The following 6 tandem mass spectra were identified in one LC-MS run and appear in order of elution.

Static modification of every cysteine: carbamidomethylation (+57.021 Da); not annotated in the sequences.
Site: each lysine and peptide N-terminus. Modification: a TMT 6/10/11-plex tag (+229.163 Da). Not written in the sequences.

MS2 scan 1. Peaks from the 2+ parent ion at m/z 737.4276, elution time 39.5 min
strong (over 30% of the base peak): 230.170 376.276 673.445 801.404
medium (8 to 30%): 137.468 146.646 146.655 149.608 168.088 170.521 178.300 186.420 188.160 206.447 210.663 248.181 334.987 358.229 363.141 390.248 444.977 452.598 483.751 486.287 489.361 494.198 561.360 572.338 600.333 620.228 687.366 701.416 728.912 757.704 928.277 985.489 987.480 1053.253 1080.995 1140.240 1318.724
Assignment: QQNSNPSLK, very strong
Matched intensity: 53%
Residues the ladder does not order: P6-S7
Identified fragments: y1 376.276, y2 489.361, y4 673.445, b1 358.229, b2 486.287, b3 600.333, b4 687.366, b5 801.404, b7 985.489, a3 572.338, precursor-NH3++ 728.912, cleaved tag 230.170

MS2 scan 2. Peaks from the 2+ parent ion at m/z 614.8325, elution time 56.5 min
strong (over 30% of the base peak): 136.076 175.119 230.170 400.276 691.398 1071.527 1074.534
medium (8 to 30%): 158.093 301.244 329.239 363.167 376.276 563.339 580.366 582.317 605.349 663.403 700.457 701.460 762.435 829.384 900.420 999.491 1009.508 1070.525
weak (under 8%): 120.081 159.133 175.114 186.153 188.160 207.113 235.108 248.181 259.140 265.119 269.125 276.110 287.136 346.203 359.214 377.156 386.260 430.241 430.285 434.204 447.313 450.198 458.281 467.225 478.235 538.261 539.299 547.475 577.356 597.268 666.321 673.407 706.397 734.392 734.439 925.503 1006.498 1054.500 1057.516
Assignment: VAYQAYER, very strong
Matched intensity: 60%
Residues the ladder does not order: none
Identified fragments: y1 175.119, y3 467.225, y4 538.261, y5 666.321, y6 829.384, y7 900.420, b1 329.239, b2 400.276, b3 563.339, b4 691.398, b5 762.435, b6 925.503, y1-NH3 158.093, y2-NH3 287.136, y3-NH3 450.198, a1 301.244, a4 663.403, a5 734.439, int. AY-CO 207.113, int. AY 235.108, int. AYQ 363.167, int. AYQA 434.204, imm(Y) 136.076, cleaved tag 230.170

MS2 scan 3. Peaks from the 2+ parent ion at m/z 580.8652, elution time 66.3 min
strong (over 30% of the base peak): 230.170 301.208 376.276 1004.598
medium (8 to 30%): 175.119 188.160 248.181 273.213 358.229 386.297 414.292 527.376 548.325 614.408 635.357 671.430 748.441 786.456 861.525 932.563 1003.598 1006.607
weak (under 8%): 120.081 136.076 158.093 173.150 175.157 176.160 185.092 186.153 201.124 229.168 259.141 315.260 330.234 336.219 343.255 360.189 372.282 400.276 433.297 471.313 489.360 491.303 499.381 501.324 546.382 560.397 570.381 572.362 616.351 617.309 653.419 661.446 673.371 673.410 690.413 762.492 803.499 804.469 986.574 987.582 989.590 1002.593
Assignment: QLVTITTR, strong
Matched intensity: 25%
Residues the ladder does not order: I5-T7
Identified fragments: y1 175.119, y6 690.413, y7 803.499, b1 358.229, b2 471.313, b3 570.381, b4 671.430, y1-NH3 158.093, y2-NH3 259.141, y3-NH3 360.189, b4-H2O 653.419, a1 330.234, cleaved tag 230.170

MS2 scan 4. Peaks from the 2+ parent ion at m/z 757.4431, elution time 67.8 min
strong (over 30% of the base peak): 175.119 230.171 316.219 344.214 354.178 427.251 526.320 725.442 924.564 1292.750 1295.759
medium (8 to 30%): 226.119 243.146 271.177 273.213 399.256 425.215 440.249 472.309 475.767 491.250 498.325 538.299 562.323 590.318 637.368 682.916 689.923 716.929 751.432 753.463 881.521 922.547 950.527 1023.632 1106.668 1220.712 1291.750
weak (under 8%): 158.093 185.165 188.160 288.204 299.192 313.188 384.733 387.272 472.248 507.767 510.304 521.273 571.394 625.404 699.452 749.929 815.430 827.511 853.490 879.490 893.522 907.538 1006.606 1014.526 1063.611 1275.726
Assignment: NM(+15.99)VPQQALVIR, very strong
Matched intensity: 66%
Residues the ladder does not order: none
Identified fragments: y1 175.119, y2 288.204, y3 387.272, y5 571.394, y6 699.452, y7 827.511, y8 924.564, y9 1023.632, b1 344.214, b2 491.250, b3 590.318, b5 815.430, b7 1014.526, y1-NH3 158.093, y2-NH3 271.177, y8-NH3 907.538, y9-NH3 1006.606, y10-CH4SO 1106.668, b2-CH4SO 427.251, b3-CH4SO 526.320, b5-CH4SO 751.432, b6-CH4SO 879.490, b7-CH4SO 950.527, b8-CH4SO 1063.611, a1 316.219, a3 562.323, precursor-CH4SO++ 725.442, int. QAL 313.188, int. PQQ 354.178, int. PQQA 425.215, int. PQQAL 538.299, int. PQQALV 637.368, cleaved tag 230.171

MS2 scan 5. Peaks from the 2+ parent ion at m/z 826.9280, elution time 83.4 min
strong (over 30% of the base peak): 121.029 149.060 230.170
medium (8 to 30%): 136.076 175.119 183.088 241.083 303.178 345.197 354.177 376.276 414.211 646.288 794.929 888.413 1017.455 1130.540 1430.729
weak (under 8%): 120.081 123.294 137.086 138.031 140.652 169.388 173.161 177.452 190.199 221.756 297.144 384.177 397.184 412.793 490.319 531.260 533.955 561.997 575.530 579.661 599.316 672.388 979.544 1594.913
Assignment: DGEDLEELM(+15.99)K, strong
Matched intensity: 31%
Residues the ladder does not order: G2-E3, L5-E6
Identified fragments: y1 376.276, b1 345.197, b3 531.260, b4 646.288, b6 888.413, b7 1017.455, b8 1130.540, precursor-CH4SO++ 794.929, cleaved tag 230.170

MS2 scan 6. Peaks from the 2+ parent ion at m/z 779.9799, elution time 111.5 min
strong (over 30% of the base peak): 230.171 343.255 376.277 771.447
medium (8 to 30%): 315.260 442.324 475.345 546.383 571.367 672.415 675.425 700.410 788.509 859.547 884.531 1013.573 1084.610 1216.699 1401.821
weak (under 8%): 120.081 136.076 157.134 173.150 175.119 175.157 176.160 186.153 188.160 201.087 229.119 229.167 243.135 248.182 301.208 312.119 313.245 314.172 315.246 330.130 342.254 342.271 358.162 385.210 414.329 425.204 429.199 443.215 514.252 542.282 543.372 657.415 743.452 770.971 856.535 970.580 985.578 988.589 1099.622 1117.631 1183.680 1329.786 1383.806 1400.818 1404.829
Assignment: IVEEALEAVK, very strong
Matched intensity: 89%
Residues the ladder does not order: none
Identified fragments: y1 376.277, y2 475.345, y3 546.383, y4 675.425, y5 788.509, y6 859.547, y7 988.589, y8 1117.631, y9 1216.699, b1 343.255, b2 442.324, b3 571.367, b4 700.410, b5 771.447, b6 884.531, b7 1013.573, b8 1084.610, b9 1183.680, y4-H2O 657.415, y7-H2O 970.580, y8-H2O 1099.622, a1 315.260, a2 414.329, a3 543.372, a4 672.415, a5 743.452, a6 856.535, a7 985.578, precursor-H2O++ 770.971, int. EA 201.087, int. VE 229.119, int. LE 243.135, int. EEA-H2O 312.119, int. EAL 314.172, int. EEA 330.130, int. VEE 358.162, int. ALEA 385.210, int. VEEA 429.199, int. EEAL 443.215, cleaved tag 230.171

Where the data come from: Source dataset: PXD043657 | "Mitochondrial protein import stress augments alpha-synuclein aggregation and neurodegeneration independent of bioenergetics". Taxon: Mus musculus. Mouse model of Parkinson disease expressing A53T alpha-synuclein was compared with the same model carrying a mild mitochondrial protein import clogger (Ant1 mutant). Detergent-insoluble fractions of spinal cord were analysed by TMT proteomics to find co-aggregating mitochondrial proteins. Triton X-100 insoluble spinal cord fraction, EasyPep trypsin/Lys-C digestion, TMT labelling, pooled, high-pH reversed-phase fractionation into 8 fractions, 135 min nanoLC gradient, Orbitrap Fusion Lumos, MS2 at 50k resolution. Digestion was done with trypsin. Mass spectrometer: Orbitrap Fusion Lumos.